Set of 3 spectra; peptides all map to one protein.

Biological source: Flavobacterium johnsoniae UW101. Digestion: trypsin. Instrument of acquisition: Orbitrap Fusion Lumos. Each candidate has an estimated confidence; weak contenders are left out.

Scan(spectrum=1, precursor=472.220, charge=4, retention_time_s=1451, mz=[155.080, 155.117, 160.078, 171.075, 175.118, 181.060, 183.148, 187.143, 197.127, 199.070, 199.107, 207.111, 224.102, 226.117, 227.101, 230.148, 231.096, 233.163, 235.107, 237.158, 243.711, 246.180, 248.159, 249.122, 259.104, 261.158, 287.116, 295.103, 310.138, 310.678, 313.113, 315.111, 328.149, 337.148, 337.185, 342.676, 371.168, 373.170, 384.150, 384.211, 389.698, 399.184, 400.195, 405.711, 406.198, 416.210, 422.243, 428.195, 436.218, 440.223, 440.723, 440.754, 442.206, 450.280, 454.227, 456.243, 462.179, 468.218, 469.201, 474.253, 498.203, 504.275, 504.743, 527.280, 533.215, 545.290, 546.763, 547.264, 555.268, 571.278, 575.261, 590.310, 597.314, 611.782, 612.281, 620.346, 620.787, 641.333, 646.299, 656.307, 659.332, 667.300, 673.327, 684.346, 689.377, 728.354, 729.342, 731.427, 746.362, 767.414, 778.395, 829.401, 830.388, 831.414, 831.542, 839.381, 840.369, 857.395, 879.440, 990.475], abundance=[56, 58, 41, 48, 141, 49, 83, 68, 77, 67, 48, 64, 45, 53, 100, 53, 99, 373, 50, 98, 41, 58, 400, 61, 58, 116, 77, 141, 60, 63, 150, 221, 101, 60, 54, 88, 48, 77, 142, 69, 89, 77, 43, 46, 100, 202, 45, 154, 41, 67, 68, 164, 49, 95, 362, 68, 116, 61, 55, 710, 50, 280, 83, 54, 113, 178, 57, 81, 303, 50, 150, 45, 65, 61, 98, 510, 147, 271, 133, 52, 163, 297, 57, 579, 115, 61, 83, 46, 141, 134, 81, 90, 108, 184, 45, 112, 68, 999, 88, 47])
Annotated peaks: 183.15 is a2, 246.18 is y2, 389.70 is y7++, 428.20 is b4, 440.22 is y8++, 440.72 is y8++ 13C, 504.28 is y5, 504.74 is y9++, 547.26 is a5, 555.27 is y10++, 575.26 is b5, 611.78 is y11-H2O++, 620.79 is y11++, 641.33 is y6, 646.30 is b6, 656.31 is y12++, 778.40 is y7, 879.44 is y8, 990.48 is y9-H2O
Likeliest peptide: LPGC(cam)FAMTETHHGSNVK
Estimated probability: 99%

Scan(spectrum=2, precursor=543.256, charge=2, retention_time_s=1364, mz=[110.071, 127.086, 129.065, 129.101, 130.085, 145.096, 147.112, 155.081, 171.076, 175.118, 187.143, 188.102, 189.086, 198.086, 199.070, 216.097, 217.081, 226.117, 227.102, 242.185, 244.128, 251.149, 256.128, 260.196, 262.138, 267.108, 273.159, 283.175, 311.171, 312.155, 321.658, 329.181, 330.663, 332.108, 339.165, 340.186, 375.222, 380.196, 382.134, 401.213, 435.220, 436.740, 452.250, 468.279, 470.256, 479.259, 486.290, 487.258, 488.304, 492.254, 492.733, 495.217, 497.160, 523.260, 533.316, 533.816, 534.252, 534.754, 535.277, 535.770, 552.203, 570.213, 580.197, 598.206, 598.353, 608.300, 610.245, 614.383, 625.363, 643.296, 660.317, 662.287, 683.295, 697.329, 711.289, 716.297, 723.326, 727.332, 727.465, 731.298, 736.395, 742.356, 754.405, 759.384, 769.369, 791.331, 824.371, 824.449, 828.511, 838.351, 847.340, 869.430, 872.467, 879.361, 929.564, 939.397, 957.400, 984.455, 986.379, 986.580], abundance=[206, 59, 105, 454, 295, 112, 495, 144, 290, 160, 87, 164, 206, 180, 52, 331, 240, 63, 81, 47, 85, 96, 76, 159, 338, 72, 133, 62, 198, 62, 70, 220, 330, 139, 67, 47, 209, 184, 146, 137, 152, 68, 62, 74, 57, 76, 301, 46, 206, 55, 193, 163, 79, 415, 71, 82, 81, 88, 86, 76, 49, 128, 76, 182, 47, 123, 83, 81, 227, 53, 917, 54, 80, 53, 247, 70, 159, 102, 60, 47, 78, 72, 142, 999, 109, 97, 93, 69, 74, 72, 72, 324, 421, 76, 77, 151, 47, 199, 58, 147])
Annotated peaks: 110.07 is H immonium, 129.10 is y1-H2O, 130.09 is y1-NH3, 147.11 is y1, 189.09 is a2, 199.07 is b2-H2O, 217.08 is b2, 244.13 is y2-H2O, 262.14 is y2, 332.11 is b3, 375.22 is y3, 382.13 is int DEH, 435.22 is y7++, 479.26 is int HLLD, 488.30 is y4, 492.73 is y8++, 495.22 is int DEHL, 497.16 is int DDEH, 534.25 is prec-H2O++, 534.75 is prec-H2O++ 13C, 570.21 is a5, 580.20 is b5-H2O, 598.21 is b5, 625.36 is y5, 683.30 is a6, 711.29 is b6, 736.40 is y6-H2O, 754.41 is y6, 824.37 is b7, 869.43 is y7, 939.40 is b8, 984.46 is y8
Likeliest peptide: TDDEHLLDK
Estimated probability: 99%

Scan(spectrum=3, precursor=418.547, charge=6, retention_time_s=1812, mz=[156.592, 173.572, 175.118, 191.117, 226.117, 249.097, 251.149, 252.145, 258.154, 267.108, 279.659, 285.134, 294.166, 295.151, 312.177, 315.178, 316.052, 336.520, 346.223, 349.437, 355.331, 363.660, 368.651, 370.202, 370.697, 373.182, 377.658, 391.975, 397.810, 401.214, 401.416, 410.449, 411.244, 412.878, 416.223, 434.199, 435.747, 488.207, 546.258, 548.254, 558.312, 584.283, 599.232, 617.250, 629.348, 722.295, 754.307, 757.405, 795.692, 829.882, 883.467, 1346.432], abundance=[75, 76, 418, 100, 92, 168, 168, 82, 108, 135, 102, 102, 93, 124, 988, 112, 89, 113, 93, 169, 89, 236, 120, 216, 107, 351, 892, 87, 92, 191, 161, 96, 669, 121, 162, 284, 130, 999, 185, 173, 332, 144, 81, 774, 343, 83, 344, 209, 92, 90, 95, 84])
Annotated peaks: 156.59 is y2++, 175.12 is y1, 249.10 is int EH-H2O, 251.15 is int HL, 258.15 is b2, 267.11 is int EH, 279.66 is y4++, 285.13 is int FH, 294.17 is y2-H2O, 295.15 is y2-NH3, 312.18 is y2, 315.18 is y5++, 336.52 is y8+++, 368.65 is b6-H2O++, 370.70 is y6-NH3++, 373.18 is b3, 377.66 is b6++, 411.24 is y3, 434.20 is b7++, 435.75 is y7++, 488.21 is b4, 546.26 is b13+++, 548.25 is b9++, 558.31 is y4, 617.25 is b5, 629.35 is y5, 754.31 is b6, 757.41 is y6
Likeliest peptide: RTDDEHLLDKEFHLQAFVHR
Estimated probability: 99%

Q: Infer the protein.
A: acyl-CoA oxidase (Fjoh_3394, A5FEF7).

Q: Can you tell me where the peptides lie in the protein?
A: LPGCFAMTETHHGSNVK (263-279), RTDDEHLLDKEFHLQAFVHR (600-619), TDDEHLLDK (601-609).

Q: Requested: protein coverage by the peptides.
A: Coverage 5% (37/752 residues).